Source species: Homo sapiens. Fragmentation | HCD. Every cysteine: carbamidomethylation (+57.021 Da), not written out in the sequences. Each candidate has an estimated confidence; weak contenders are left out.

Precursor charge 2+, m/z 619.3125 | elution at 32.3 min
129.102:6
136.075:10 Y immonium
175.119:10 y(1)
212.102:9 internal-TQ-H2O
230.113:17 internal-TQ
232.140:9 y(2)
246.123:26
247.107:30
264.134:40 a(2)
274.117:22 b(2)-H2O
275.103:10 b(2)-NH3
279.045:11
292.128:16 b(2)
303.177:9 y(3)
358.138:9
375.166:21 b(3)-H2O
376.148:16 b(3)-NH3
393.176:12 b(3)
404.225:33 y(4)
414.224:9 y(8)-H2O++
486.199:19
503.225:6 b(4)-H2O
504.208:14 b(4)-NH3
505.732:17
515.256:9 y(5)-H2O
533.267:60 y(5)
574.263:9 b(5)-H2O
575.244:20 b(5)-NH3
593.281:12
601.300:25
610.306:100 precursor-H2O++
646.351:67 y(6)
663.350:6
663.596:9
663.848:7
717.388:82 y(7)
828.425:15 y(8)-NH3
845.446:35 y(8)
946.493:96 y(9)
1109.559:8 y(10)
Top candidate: QYTQAIETAGR - 0.99
Mass error: +0.5 ppm; Share of listed intensity explained: 81%; Cleavages seen: 10 of 10; Protein's organism: Homo sapiens; Precursor neutral mass: 1236.610 Da